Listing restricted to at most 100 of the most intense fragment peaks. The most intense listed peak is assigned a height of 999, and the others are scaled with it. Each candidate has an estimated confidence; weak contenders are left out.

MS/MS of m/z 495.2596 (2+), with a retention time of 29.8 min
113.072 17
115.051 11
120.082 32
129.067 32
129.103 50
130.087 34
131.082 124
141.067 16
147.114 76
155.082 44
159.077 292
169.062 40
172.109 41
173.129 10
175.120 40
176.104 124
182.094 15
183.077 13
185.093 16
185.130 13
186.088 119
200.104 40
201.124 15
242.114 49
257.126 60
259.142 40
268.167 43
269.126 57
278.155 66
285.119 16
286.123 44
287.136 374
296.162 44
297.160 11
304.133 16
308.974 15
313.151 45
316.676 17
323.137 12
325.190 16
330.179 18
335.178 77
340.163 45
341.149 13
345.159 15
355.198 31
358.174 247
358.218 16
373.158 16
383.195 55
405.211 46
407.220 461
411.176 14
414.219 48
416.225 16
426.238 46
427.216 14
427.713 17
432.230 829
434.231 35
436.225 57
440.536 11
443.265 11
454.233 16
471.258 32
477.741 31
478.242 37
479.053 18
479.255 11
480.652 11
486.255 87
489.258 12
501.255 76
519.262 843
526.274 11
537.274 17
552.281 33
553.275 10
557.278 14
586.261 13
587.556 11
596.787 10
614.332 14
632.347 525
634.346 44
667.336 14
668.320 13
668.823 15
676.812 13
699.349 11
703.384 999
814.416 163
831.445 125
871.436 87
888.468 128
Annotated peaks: {"147.114": "y1+ +K", "278.155": "y2+ +M", "335.178": "y3+ +G", "432.230": "y4+ +P", "519.262": "y5+ +S", "632.347": "y6+ +I", "316.676": "y6++", "703.384": "y7+ +A", "831.445": "y8+ +Q", "416.225": "y8++", "888.468": "y9+ +G", "159.077": "b2+ +TG", "287.136": "b3+ +Q", "358.174": "b4+ +A", "471.258": "b5+ +I", "129.103": "y1-H2O+", "130.087": "y1-NH3+", "414.219": "y4-H2O+", "501.255": "y5-H2O+", "614.332": "y6-H2O+", "814.416": "y8-NH3+", "407.220": "y8-H2O++", "871.436": "y9-NH3+", "436.225": "y9-NH3++", "141.067": "b2-H2O+", "269.126": "b3-H2O+", "340.163": "b4-H2O+", "341.149": "b4-NH3+", "454.233": "b5-NH3+", "131.082": "a2+", "259.142": "a3+", "330.179": "a4+", "443.265": "a5+", "486.255": "parent-H2O++", "155.082": "internal PG", "172.109": "internal QA-CO", "173.129": "internal IS-CO", "185.093": "internal SP", "185.130": "internal AI", "186.088": "internal GQ", "200.104": "internal QA", "201.124": "internal IS", "242.114": "internal SPG", "257.126": "internal GQA", "286.123": "internal PGM", "355.198": "internal ISPG", "373.158": "internal SPGM"}
Proposed sequence: TGQAISPGMK (confident, 99%)
Mods: none
Precursor mass error: +3.5 ppm
Intensity explained: 85%
Cleavages seen: 9 of 9
From protein: MAP kinase-activated protein kinase 3 (MAPKAPK3, Q16644)

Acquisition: The sample was sourced from Homo sapiens. Acquired with HCD fragmentation.